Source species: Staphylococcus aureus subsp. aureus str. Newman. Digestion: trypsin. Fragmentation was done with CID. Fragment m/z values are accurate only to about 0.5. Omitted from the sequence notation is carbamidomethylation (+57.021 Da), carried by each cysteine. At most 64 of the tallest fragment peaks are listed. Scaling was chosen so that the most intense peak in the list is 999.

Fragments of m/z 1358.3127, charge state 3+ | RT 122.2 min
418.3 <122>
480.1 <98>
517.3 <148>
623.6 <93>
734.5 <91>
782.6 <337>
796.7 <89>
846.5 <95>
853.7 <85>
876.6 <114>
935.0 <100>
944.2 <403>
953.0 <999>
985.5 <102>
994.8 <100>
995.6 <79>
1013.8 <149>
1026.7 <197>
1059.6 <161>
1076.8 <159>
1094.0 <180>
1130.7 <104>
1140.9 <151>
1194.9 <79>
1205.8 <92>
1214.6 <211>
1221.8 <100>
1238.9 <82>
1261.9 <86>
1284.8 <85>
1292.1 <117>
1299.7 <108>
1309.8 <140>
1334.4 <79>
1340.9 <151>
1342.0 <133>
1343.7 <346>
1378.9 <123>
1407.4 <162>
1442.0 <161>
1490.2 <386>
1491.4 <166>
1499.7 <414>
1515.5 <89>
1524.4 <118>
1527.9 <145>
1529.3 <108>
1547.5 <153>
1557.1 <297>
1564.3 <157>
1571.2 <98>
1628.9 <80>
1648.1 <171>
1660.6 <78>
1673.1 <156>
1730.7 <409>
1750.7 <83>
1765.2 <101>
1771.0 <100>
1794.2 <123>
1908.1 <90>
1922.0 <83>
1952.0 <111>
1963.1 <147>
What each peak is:
m/z 623.6: y6
m/z 994.8: y9 +DQQ
m/z 1194.9: y11 +TV
m/z 782.6: y15++
m/z 1140.9: y21++
m/z 1214.6: y22++ +F
m/z 1673.1: y32++
m/z 1922.0: b19
m/z 734.5: y7-NH3
m/z 1076.8: y20++ or b21-H2O++
m/z 995.6: y9 iso1
Best match: ESNGQVNAYNPSGASGLFQTM[+15.9949]PGWGPTNTVDQQINAAVK[+8.0142] (prob. 75%); or anything else (prob. 25%)
Neutral mass: 4071.916 Da